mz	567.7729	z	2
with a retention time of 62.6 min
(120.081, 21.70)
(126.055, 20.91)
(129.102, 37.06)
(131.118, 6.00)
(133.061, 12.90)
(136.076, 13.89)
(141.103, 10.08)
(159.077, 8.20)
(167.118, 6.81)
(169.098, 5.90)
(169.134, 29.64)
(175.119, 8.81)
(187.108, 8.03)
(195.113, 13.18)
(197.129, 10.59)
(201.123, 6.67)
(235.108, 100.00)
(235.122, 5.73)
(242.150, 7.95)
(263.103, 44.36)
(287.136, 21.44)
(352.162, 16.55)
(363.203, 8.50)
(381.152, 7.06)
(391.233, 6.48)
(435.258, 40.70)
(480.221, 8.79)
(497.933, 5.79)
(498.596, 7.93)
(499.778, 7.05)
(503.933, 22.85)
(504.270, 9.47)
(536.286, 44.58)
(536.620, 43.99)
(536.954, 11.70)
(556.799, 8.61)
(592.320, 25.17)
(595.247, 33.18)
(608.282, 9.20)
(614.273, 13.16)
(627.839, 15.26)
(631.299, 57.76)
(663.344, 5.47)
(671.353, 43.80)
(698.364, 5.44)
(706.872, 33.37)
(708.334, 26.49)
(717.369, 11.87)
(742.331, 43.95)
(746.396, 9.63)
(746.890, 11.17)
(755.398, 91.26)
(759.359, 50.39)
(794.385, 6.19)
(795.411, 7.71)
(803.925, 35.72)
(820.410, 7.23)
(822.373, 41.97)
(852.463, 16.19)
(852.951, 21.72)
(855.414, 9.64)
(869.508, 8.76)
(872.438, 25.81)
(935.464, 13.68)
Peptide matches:
1. DFLQGRMPGN 0.99
Modified residues: none
Chemical formula: C48H75N15O15S
Calculated monoisotopic mass: 1133.5288 Da
Intensity explained: 31%
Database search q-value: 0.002
Neutral mass: 1133.531 Da
Order taken from the database: D1-F2, G5-R6, P8-G9
Peak identities: 120.08 imm. F; 133.06 y1; 235.11 a2; 263.10 b2; 287.14 y3; 614.27 y6-NH3; 631.30 y6; 717.37 b6; 742.33 y7-NH3; 759.36 y7; 855.41 y8-NH3; 872.44 y8

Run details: Peptides were produced with Asp-N as the protease. Run on Orbitrap Exploris 480, fragmented with HCD.